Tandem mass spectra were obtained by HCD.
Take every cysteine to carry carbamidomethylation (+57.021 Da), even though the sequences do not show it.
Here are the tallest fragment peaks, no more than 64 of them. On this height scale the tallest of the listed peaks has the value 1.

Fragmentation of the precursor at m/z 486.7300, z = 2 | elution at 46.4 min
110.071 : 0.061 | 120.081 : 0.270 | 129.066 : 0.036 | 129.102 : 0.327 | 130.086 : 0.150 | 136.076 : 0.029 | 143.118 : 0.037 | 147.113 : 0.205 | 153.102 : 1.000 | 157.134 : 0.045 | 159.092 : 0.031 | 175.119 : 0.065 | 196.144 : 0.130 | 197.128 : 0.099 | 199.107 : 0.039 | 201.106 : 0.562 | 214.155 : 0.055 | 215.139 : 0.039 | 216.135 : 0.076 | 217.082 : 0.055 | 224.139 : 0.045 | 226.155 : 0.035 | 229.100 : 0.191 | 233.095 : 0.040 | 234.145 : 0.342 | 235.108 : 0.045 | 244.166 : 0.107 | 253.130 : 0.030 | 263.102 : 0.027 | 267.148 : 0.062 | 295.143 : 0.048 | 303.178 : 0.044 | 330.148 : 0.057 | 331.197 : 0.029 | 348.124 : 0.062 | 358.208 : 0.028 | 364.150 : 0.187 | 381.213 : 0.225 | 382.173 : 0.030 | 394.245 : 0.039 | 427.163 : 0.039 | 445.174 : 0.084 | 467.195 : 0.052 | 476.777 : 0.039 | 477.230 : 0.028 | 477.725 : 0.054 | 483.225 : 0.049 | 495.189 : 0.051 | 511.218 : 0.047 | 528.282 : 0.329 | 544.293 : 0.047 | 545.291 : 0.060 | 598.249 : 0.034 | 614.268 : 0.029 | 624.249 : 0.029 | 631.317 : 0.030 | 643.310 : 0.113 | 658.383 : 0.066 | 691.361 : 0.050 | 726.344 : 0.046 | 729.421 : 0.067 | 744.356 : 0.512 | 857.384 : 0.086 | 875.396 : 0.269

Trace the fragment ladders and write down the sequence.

Precursor m/z = 486.7300, charge = 2+, neutral mass = 971.445 Da.

y fragments, read from the C-terminus, starting with one water and one proton (19.018):
y1 147.113: +128.095 = K
y2 234.145: +87.032 = S
y3 381.213: +147.068 = F
y4 528.282: +147.069 = F
y5 643.310: +115.028 = D
y6 744.356: +101.046 = T
y7 875.396: +131.040 = M
Whole peptide (MH+) minus the last y ion: 97.06 = P

The b series goes from the N-terminus, and its starting value is a proton (1.007):
b2 229.100: +228.093 = a gap that could be D + L/I, or E + V, or M + P, or N + N
b3 330.148: +101.048 = T
b4 445.174: +115.026 = D

The peptide assignment is PMTDFFSK, for which the calculated mass is 971.442 Da.

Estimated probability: 0.99
Identified fragments: 120.081 imm(F), 129.102 y(1)-H2O, 130.086 y(1)-NH3, 147.113 y(1), 201.106 a(2), 216.135 y(2)-H2O, 217.082 internal TD, 229.100 b(2), 233.095 internal MT, 234.145 y(2), 235.108 internal FS, 263.102 internal DF, 267.148 internal FF-CO, 295.143 internal FF, 330.148 b(3), 348.124 internal MTD, 364.150 internal TDF, 381.213 y(3), 382.173 internal FFS, 427.163 b(4)-H2O, 445.174 b(4), 477.725 parent-H2O++, 495.189 internal MTDF, 511.218 internal TDFF, 528.282 y(4), 643.310 y(5), 726.344 y(6)-H2O, 744.356 y(6), 857.384 y(7)-H2O, 875.396 y(7)